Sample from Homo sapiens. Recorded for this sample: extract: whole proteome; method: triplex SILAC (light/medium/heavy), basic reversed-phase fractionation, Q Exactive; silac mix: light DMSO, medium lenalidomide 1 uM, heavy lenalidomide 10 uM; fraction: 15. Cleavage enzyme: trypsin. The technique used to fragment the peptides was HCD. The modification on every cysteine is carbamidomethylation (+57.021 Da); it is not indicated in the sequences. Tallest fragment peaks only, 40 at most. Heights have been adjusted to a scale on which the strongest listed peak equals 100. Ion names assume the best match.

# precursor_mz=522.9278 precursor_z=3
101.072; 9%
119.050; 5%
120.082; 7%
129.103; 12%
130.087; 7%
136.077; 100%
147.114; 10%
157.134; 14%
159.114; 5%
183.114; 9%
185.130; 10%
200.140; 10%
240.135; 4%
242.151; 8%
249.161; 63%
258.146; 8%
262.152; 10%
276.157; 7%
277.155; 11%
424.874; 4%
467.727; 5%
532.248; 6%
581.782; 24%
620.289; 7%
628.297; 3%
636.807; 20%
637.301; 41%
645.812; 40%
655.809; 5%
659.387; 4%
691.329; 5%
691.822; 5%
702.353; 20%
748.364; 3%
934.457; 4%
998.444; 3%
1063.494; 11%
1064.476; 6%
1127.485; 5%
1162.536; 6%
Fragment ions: imm Q (101.072), y1-18 (129.103), y1-17 (130.087), imm Y (136.077), y1 (147.114), int(LQ) (242.151), a2 (249.161), y2-18 (258.146), y2 (276.157), b2 (277.155), y7(2+) (467.727), y8(2+) (532.248), y9(2+) (581.782), y10-18(2+) (636.807), b10-18(2+) (637.301), y10(2+) (645.812), y5 (659.387), y11(2+) (702.353), y8 (1063.494)
Sequence: YLQVECDRQVEK
Confidence: almost certain
Modified residues: only the fixed ones
Formula: C66H107N19O23S
Error: +6.9 ppm
Cleavages seen: 8 of 11
Species: Homo sapiens
Precursor neutral mass: 1565.762 Da